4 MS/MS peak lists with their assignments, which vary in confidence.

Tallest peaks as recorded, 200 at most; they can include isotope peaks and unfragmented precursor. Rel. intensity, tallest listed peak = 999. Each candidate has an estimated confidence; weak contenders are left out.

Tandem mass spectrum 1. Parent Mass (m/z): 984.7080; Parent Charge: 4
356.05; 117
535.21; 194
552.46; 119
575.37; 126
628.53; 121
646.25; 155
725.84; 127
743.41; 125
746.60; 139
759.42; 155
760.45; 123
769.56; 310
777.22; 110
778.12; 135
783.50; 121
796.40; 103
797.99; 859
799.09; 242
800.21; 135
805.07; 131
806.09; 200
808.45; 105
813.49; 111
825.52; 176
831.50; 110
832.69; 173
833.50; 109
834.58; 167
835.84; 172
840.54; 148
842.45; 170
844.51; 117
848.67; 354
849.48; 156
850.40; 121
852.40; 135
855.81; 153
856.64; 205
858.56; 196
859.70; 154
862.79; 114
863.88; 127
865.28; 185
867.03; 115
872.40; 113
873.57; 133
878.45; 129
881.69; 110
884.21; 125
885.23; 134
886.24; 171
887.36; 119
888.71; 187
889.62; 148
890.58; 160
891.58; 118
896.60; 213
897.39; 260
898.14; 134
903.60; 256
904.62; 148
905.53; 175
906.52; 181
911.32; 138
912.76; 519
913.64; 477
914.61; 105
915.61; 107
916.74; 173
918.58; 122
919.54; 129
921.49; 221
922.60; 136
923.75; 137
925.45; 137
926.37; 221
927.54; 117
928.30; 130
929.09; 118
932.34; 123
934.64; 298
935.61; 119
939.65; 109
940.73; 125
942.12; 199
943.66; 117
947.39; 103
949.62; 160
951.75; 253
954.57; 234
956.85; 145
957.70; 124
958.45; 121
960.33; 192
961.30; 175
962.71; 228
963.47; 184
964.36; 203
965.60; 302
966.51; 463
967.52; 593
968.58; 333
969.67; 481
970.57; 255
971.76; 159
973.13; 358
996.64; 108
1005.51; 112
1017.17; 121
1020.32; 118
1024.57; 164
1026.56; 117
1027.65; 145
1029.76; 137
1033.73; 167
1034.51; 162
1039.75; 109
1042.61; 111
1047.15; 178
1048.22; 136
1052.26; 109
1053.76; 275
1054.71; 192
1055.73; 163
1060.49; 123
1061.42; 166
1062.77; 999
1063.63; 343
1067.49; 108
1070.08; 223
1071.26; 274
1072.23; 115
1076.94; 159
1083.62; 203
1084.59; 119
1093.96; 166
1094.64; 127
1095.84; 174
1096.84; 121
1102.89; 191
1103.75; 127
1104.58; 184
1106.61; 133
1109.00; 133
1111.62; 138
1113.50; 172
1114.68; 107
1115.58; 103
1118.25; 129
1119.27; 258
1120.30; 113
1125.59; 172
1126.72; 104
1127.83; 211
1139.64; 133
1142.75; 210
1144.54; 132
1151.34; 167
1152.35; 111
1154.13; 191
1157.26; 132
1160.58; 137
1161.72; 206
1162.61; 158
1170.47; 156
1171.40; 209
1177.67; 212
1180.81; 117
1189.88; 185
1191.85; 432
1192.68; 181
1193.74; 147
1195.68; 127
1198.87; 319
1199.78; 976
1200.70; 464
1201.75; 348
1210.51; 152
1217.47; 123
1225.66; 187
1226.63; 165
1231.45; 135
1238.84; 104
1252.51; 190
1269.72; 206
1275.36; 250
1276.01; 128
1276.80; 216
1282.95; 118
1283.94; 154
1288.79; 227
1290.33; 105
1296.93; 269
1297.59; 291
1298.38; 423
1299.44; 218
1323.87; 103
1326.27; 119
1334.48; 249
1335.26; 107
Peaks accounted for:
783.50  y6
1094.64  y9 +VVL
769.56  y14++
797.99  y15++ +G
848.67  y16++ +T
969.67  y18++ +LE
1062.77  y20++ +GE
535.21  b5
1198.87  b25++
896.60  y7 or b19-H2O++
Likeliest peptide: SVNSM[+15.9949]GLGMMGGGSLDDALGELETGSADAVVVLENDLHR selected as M+3, unlikely; SVN[+0.9840]SM[+15.9949]GLGMMGGGSLDDALGELETGSADAVVVLENDLHR selected as M+2, unlikely; SVNSMGLGM[+15.9949]MGGGSLDDALGELETGSADAVVVLENDLHR selected as M+3, unlikely; SVNSMGLGMM[+15.9949]GGGSLDDALGELETGSADAVVVLENDLHR selected as M+3, unlikely

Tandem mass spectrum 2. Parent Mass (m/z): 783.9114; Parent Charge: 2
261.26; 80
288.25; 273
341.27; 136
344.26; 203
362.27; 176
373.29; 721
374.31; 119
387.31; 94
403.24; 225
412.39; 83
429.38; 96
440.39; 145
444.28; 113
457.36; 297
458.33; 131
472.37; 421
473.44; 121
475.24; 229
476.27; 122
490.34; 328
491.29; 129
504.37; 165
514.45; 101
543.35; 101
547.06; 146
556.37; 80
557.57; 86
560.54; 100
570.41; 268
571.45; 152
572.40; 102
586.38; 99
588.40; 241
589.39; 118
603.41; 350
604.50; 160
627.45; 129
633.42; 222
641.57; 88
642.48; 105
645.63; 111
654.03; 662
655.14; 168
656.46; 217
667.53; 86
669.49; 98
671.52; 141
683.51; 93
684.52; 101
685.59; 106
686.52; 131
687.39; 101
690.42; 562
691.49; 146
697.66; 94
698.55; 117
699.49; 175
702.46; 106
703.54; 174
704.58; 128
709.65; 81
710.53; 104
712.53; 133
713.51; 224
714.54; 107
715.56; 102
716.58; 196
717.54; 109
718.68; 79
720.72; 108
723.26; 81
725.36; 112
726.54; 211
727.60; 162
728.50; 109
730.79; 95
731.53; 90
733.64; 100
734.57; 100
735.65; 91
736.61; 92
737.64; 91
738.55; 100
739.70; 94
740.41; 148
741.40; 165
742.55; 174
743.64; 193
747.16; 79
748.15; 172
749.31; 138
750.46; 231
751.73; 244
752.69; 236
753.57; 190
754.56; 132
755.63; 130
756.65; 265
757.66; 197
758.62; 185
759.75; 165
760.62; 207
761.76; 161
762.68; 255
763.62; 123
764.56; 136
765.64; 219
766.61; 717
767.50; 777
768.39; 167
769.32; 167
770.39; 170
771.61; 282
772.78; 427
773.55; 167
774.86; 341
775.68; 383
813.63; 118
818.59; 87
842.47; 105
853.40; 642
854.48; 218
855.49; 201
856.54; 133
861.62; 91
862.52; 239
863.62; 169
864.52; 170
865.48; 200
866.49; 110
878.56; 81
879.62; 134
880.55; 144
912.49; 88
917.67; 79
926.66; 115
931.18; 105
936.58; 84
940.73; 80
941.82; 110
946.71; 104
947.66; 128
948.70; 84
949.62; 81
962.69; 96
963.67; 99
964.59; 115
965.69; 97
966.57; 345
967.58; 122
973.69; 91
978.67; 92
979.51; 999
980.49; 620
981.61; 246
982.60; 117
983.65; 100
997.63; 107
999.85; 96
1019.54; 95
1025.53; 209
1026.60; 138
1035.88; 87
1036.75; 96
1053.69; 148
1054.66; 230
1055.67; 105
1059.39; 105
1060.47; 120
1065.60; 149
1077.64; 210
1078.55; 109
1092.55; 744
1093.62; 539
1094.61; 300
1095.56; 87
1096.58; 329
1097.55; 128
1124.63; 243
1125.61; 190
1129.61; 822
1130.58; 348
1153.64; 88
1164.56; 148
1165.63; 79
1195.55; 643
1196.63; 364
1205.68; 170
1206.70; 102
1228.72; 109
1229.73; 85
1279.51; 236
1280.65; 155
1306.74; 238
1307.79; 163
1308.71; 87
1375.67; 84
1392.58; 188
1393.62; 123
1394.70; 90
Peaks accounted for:
288.25  y2 +IR
403.24  y3 +D
490.34  y4 +S
603.41  y5 +L
750.46  y6 +M[+15.9949]
864.52  y7 +N
979.51  y8 +N[+0.9840]
1092.55  y9 +I
1205.68  y10 +I
1306.74  y11 +T
654.03  y11++
261.26  b2 +FI
362.27  b3 +T
475.24  b4 +I
588.40  b5 +I
703.54  b6 +N[+0.9840]
964.59  b8 +NM[+15.9949]
1077.64  b9 +L
1164.56  b10 +S
344.26  b3-H2O
457.36  b4-H2O
570.41  b5-H2O
774.86  parent-H2O++
491.29  y4 13C
589.39  b5 13C
604.50  y5 13C
980.49  y8 13C
1078.55  b9 13C
1093.62  y9 13C
1165.63  b10 13C
1206.70  y10 13C
1307.79  y11 13C
Likeliest peptide: FITIIN[+0.9840]NM[+15.9949]LSDIR, likely; FITIINN[+0.9840]M[+15.9949]LSDIR, unlikely

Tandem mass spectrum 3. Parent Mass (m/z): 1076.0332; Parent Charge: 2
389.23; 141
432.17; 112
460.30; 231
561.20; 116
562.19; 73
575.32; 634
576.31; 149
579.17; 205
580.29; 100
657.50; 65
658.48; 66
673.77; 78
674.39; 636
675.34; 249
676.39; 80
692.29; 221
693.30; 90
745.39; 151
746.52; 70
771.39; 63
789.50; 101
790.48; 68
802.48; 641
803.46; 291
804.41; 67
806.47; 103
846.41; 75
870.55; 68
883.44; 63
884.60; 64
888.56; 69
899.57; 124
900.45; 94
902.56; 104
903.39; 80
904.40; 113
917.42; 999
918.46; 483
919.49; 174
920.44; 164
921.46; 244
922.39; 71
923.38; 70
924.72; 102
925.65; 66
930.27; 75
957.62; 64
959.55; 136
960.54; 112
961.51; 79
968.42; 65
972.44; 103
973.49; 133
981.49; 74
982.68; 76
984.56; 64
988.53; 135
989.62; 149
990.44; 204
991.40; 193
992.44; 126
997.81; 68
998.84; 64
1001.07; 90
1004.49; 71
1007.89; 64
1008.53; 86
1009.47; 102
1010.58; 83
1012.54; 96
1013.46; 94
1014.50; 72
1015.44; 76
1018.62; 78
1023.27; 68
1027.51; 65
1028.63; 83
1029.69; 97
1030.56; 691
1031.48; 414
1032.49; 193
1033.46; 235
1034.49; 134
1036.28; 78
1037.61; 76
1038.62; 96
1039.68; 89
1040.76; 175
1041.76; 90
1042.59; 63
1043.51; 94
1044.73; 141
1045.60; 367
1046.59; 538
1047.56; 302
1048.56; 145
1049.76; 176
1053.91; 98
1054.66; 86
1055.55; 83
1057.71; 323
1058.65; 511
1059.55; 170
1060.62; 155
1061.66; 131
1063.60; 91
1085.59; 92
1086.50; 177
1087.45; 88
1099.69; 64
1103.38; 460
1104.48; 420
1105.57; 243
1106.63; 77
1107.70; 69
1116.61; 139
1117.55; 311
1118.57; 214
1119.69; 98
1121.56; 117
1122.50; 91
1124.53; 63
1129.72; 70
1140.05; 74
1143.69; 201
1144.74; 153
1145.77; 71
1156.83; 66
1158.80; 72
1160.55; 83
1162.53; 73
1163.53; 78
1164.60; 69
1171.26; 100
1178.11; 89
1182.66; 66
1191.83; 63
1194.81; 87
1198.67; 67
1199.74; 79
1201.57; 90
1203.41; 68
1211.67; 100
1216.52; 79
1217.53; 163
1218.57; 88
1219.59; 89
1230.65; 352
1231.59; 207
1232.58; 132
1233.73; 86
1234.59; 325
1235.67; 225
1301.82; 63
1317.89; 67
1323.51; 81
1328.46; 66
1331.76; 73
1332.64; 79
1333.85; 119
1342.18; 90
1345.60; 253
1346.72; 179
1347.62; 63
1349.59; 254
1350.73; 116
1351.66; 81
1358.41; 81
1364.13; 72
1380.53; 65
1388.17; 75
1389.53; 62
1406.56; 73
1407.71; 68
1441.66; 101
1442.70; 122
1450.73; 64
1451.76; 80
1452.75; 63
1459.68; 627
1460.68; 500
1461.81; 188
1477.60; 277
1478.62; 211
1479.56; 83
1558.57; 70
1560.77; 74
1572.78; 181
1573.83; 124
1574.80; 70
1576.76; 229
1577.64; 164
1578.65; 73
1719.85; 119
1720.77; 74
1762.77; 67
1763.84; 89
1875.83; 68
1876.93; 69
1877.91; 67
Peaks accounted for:
389.23  y3 +LTR
460.30  y4 +A
575.32  y5 +D
674.39  y6 +V
745.39  y7 +A
802.48  y8 +G
917.42  y9 +D
1030.56  y10 +L
1143.69  y11 +L
1230.65  y12 +S
1345.60  y13 +D
1459.68  y14 +N
1572.78  y15 +I
1719.85  y16 +F
981.49  y18++ +NQ
432.17  b3 +[+42.0106]-FNQ
579.17  b4 +F
692.29  b5 +I
806.47  b6 +N
921.46  b7 +D
1008.53  b8 +S
1121.56  b9 +L
1234.59  b10 +L
1349.59  b11 +D
1406.56  b12 +G
1477.60  b13 +A
1576.76  b14 +V
1762.77  b16 +DA
1875.83  b17 +L
1012.54  y10-H2O
1441.66  y14-H2O
1442.70  y14-NH3
561.20  b4-H2O
904.40  b7-NH3
990.44  b8-H2O
1216.52  b10-H2O
1217.53  b10-NH3
1332.64  b11-NH3
1389.53  b12-NH3
576.31  y5 13C
580.29  b4 13C
693.30  b5 13C
746.52  y7 13C
803.46  y8 13C
918.46  y9 13C
922.39  b7 13C
1031.48  y10 13C
1122.50  b9 13C
1144.74  y11 13C
1218.57  b10-NH3 13C
1231.59  y12 13C
1235.67  b10 13C
1346.72  y13 13C
1350.73  b11 13C
1407.71  b12 13C
1460.68  y14 13C
1478.62  b13 13C
1573.83  y15 13C
1577.64  b14 13C
1720.77  y16 13C
1763.84  b16 13C
1876.93  b17 13C
Likeliest peptide: [+42.0106]-FNQFINDSLLDGAVDALTR, unlikely

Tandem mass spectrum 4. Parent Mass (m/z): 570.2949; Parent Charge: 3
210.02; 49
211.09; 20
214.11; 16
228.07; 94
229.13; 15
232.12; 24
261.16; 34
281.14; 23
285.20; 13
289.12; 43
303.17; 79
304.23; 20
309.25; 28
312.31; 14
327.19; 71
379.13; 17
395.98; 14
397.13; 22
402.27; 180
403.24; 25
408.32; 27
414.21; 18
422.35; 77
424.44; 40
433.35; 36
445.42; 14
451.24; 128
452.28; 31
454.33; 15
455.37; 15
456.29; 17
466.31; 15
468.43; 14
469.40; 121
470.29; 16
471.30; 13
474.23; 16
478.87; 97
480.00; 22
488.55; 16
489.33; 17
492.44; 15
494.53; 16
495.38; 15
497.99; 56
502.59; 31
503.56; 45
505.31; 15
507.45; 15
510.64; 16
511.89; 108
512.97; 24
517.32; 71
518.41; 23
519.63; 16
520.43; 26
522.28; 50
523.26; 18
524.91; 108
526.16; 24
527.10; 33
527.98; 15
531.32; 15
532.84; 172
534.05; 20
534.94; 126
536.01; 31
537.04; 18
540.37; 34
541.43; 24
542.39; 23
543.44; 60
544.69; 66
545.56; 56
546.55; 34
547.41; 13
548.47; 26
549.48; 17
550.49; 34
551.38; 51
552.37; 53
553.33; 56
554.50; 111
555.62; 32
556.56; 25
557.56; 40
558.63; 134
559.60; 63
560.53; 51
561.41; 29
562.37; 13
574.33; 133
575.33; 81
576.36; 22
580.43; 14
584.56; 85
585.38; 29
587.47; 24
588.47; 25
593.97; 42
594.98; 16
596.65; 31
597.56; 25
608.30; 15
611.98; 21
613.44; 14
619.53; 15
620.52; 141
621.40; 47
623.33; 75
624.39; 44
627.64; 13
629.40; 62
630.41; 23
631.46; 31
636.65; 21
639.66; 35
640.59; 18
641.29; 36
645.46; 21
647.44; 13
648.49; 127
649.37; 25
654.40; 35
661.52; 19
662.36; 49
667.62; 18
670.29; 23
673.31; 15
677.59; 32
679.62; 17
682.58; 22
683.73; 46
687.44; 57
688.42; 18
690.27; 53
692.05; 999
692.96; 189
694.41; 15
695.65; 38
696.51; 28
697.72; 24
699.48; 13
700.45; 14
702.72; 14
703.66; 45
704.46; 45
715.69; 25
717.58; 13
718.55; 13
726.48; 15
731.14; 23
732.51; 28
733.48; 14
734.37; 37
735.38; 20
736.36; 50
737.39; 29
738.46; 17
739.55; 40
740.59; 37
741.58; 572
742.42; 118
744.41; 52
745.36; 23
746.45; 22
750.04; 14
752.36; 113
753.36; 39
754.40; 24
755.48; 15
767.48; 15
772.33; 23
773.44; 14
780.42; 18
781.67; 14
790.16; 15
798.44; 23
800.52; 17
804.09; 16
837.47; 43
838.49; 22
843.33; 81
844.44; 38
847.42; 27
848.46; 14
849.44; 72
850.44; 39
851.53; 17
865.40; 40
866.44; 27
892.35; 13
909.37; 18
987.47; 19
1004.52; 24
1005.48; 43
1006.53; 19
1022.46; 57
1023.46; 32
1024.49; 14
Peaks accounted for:
232.12  y2 +GR
303.17  y3 +A
402.27  y4 +V
517.32  y5 +D
574.33  y6 +G
687.44  y7 +I
469.40  y9++ +HI
534.94  y10++ +M
584.56  y11++ +V
648.49  y12++ +Q
692.05  y13++ +S
741.58  y14++ +V
532.84  y15+++ +N
228.07  b2 +[+42.0106]-AN
327.19  b3 +V
641.29  b6 +SQV
772.33  b7 +M
1022.46  b9 +HI
511.89  b9++
403.24  y4 13C
518.41  y5 13C
688.42  y7 13C
773.44  b7 13C
1023.46  b9 13C
Likeliest peptide: [+42.0106]-ANVSQVMHIIGDVAGR, likely

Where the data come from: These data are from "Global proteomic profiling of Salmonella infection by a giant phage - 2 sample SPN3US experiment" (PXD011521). For digestion, trypsin was used. Spectrometer: LTQ Orbitrap Velos. Fragments were measured at unit resolution, so match them within 0.5 m/z.